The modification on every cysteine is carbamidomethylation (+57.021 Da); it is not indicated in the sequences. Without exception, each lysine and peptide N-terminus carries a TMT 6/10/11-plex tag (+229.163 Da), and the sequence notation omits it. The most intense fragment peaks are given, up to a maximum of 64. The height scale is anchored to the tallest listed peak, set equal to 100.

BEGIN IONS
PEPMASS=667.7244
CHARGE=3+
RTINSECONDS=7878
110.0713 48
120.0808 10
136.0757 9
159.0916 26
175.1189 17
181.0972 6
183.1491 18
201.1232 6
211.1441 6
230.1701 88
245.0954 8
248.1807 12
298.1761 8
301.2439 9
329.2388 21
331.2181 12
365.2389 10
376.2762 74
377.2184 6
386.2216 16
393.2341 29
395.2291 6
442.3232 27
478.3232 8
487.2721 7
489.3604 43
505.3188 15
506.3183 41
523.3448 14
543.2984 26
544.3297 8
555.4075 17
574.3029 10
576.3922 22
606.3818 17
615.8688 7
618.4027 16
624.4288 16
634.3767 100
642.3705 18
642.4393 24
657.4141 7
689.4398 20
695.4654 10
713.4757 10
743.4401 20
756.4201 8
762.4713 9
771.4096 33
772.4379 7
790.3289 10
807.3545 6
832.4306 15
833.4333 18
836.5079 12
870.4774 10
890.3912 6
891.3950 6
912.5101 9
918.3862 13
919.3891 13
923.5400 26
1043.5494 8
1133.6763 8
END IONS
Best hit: YLQHPPISFAELK (99%)
Calculated monoisotopic mass: 2000.1501 Da
Error: +0.6 ppm
Intensity explained: 54%
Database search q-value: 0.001
Measured neutral mass: 2000.151 Da
Order taken from the database: P6-I7
Peak assignments: 110.07: Imm-H | 120.08: Imm-F | 136.08: Imm-Y | 183.15: int. PI-28 | 201.12: int. IS | 211.14: int. PI | 230.17: cleaved tag | 298.18: int. PIS | 365.24: a1 | 376.28: y1 | 377.22: b4-18(2+) | 386.22: b4(2+) | 393.23: b1 | 395.23: int. PPIS | 478.32: a2 | 489.36: y2 | 506.32: b2 | 606.38: a3 | 615.87: y9(2+) | 618.40: y3 | 634.38: b3 | 689.44: y4 | 836.51: y5 | 923.54: y6 | 1133.68: y8

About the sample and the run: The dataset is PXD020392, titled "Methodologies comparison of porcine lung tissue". The biological source of the sample is Sus scrofa domesticus. Conditions of this sample: material: lung tissue; tmt mix: control and hydrogen sulfide inhalation lung samples; fraction: fraction 4. Protein cleavage by trypsin. The measurements used Orbitrap Fusion Lumos as the mass spectrometer and HCD for fragmentation.